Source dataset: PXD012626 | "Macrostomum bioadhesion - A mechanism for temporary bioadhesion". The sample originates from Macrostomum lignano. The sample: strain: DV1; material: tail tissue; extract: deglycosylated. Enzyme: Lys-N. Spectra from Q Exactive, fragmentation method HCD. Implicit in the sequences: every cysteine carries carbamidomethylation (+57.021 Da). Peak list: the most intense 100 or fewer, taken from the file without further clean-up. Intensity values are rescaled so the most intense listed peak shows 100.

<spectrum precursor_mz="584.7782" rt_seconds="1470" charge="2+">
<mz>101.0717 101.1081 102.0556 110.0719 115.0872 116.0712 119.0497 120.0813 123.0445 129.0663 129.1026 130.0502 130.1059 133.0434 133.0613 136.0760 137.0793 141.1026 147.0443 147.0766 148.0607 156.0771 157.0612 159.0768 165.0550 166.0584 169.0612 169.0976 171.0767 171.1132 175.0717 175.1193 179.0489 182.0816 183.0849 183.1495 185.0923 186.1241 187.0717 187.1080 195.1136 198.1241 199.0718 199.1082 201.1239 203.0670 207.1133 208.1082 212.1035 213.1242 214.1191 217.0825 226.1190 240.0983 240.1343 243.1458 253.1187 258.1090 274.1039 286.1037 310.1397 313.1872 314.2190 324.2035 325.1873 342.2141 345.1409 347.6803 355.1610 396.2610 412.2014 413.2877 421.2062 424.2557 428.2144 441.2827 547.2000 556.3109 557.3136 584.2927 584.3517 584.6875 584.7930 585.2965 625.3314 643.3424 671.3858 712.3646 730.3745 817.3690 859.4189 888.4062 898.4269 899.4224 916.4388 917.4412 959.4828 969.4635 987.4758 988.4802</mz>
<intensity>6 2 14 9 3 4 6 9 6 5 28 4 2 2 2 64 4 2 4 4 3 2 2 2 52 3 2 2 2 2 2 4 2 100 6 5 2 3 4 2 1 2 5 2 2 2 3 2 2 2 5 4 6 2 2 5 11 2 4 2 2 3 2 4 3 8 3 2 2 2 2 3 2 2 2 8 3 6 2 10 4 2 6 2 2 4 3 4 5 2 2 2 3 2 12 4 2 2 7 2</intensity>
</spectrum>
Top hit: KNVVDSSEGAY 99%
Modifications: none | Molecular formula: C49H77N13O20 | Precursor error: +0.9 ppm | Stretches of unproven order: K1-N2
Peak identities: y1 at 182.0816 | y2 at 253.1187 | y3 at 310.1397 | b2 at 243.1458 | b3 at 342.2141 | b4 at 441.2827 | b5 at 556.3109 | b6 at 643.3424 | b7 at 730.3745 | b8 at 859.4189 | b9 at 916.4388 | b10 at 987.4758 | b2-NH3 at 226.1190 | b3-H2O at 324.2035 | b3-NH3 at 325.1873 | b4-NH3 at 424.2557 | b6-H2O at 625.3314 | b7-H2O at 712.3646 | b8-H2O++ at 421.2062 | b9-H2O at 898.4269 | b10-H2O at 969.4635 | a1 at 101.1081 | a3 at 314.2190 | a4 at 413.2877 | a10 at 959.4828 | internal-GA-CO at 101.0717 | internal-GA at 129.0663 | internal-SS-CO at 147.0766 | internal-SS-H2O at 157.0612 | internal-EG-CO at 159.0768 | internal-EG-H2O at 169.0612 | internal-SS at 175.0717 | internal-NV-CO at 186.1241 | internal-EG at 187.0717 | internal-SE-H2O at 199.0718 | internal-DS at 203.0670 | internal-NV at 214.1191 | internal-SE at 217.0825 | internal-EGA-H2O at 240.0983 | internal-EGA at 258.1090 | internal-SEG at 274.1039 | internal-NVV at 313.1872 | internal-SEGA at 345.1409 | internal-NVVD at 428.2144 | imm(E) at 102.0556 | imm(Y) at 136.0760 | imm(Y) M+1 at 137.0793 | y1 M+1 at 183.0849 | b5 M+1 at 557.3136 | b9-H2O M+1 at 899.4224 | b9 M+1 at 917.4412 | b10 M+1 at 988.4802